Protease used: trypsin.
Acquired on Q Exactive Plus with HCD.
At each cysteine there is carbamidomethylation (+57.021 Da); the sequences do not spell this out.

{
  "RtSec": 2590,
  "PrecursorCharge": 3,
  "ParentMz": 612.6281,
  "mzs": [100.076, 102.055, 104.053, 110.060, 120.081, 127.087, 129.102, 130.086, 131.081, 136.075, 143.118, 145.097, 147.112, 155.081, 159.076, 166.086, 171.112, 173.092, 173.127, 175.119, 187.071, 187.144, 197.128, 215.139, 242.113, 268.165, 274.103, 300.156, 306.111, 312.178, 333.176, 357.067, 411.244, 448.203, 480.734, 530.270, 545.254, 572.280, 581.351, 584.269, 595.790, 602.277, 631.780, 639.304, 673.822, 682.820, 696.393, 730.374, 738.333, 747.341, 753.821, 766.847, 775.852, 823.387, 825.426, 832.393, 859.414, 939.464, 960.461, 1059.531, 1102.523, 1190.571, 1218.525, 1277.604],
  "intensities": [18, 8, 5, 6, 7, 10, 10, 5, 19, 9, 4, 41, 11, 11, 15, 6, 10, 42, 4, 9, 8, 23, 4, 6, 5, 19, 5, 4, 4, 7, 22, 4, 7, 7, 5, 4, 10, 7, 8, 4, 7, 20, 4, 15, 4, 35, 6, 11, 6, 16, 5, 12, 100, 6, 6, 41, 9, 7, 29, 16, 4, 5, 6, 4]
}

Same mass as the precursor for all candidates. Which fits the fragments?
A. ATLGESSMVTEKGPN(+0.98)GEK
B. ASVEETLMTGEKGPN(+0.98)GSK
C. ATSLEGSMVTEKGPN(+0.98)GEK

Answer: A
Series b and y, matched ions: 20 for A, 3 for B and 17 for C.

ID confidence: 99%
Identified fragments:
147.112 → y_1+
333.176 → y_3+
448.203 → y_4+
545.254 → y_5+
602.277 → y_6+
730.374 → y_7+
859.414 → y_8+
960.461 → y_9+
480.734 → y_9++
1059.531 → y_10+
530.270 → y_10++
1190.571 → y_11+
595.790 → y_11++
1277.604 → y_12+
639.304 → y_12++
682.820 → y_13++
747.341 → y_14++
775.852 → y_15++
832.393 → y_16++
173.092 → b_2+
129.102 → y_1-H2O+
130.086 → y_1-NH3+
584.269 → y_6-H2O+
738.333 → y_14-H2O++
766.847 → y_15-H2O++
823.387 → y_16-H2O++
155.081 → b_2-H2O+
268.165 → b_3-H2O+
145.097 → a_2+
143.118 → int LG-CO
159.076 → int GE-CO
171.112 → int LG
187.071 → int GE
187.144 → int TL-CO
197.128 → int TL-H2O
215.139 → int TL
274.103 → int GES
300.156 → int LGE
306.111 → int SSM
102.055 → E immonium
104.053 → M immonium